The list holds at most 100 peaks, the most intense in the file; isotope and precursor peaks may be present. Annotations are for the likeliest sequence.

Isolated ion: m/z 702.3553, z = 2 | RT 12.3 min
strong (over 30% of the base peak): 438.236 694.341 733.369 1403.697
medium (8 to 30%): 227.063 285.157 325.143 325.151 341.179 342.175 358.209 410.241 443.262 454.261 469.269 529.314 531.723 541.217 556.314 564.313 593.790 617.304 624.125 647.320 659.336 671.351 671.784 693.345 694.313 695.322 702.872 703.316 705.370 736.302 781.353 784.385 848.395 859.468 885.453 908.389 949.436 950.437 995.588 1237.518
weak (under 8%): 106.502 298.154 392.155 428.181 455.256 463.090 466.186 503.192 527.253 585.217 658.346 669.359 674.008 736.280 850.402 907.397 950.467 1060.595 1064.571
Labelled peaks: {"733.37": "y6", "848.40": "y7", "949.44": "y8", "617.30": "y11++", "285.16": "b3", "342.18": "b4", "455.26": "b5", "556.31": "b6", "671.35": "b7", "325.15": "b4-NH3", "438.24": "b5-NH3", "693.35": "prec-H2O++", "1403.70": "prec"}
Sequence: LGNGITDPSM[Oxidation]NIR
Confidence in the match: probable
PTMs: oxidation on M10 | Molecular formula: C57H98N18O21S | Calculated monoisotopic mass: 1402.6875 Da | Taxon: Saccharomyces cerevisiae

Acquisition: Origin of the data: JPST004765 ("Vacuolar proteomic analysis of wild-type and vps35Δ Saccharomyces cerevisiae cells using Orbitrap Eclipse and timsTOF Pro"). The sample was taken from Saccharomyces cerevisiae. Protease for the digest: trypsin.